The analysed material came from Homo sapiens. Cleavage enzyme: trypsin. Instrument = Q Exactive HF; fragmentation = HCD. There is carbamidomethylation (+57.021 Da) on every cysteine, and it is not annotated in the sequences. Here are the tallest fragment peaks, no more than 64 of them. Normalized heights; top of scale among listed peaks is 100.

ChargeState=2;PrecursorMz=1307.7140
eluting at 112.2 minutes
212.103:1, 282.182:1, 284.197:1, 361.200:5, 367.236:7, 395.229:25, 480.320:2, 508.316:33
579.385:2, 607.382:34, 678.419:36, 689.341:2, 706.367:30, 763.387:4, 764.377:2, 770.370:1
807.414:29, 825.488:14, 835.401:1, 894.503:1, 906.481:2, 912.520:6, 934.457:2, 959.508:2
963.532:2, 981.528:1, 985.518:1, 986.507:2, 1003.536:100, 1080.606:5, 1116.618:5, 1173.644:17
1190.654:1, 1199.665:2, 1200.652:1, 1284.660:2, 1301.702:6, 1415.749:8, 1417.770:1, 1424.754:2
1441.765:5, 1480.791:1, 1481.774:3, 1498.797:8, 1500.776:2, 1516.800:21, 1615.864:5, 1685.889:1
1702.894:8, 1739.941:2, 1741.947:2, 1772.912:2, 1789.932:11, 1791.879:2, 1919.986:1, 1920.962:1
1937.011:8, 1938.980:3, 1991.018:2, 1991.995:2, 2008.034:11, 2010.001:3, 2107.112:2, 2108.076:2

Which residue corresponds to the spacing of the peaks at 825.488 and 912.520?
That is a gap of 87.032, so it matches serine (S) (residue mass 87.032).

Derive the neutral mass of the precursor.
2613.413 Da, from (m/z − 1.00728) × 2.

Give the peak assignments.
284.197 [LAV internal], 361.200 [y(2)], 367.236 [a(4)], 395.229 [b(4)], 480.320 [a(5)], 508.316 [b(5)], 579.385 [a(6)], 607.382 [b(6)], 678.419 [b(7)], 689.341 [y(5)-NH3], 706.367 [y(5)], 807.414 [y(6)], 825.488 [b(8)], 894.503 [b(9)-H2O], 906.481 [y(7)], 912.520 [b(9)], 981.528 [b(10)-H2O], 985.518 [y(8)-H2O], 986.507 [y(8)-NH3], 1003.536 [y(8)], 1080.606 [b(11)-H2O], 1116.618 [y(9)], 1173.644 [y(10)], 1199.665 [b(12)], 1284.660 [y(11)-NH3], 1301.702 [y(11)], 1415.749 [y(12)], 1424.754 [b(14)-NH3], 1441.765 [b(14)], 1480.791 [b(15)-H2O], 1481.774 [b(15)-NH3], 1498.797 [b(15)], 1516.800 [y(13)], 1615.864 [y(14)], 1685.889 [y(15)-NH3], 1702.894 [y(15)], 1772.912 [y(16)-NH3], 1789.932 [y(16)], 1919.986 [y(17)-NH3], 1937.011 [y(17)], 1991.018 [y(18)-NH3], 2008.034 [y(18)]

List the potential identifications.
(pyro)-QLAVLVAFSSVTNQGLPVTPTFWR
Posterior probability: 99%

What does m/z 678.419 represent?
The identity of the m/z 678.419 peak is b(7): the first 7 residues (QLAVLVA), charge 1+.

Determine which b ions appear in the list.
b4, b5, b6, b7, b8, b9, b12, b14 and b15.

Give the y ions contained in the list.
y2, y5, y6, y7, y8, y9, y10, y11, y12, y13, y14, y15, y16, y17 and y18.

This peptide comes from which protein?
Myb-binding protein 1A (MYBBP1A, Q9BQG0), residues 370 to 393.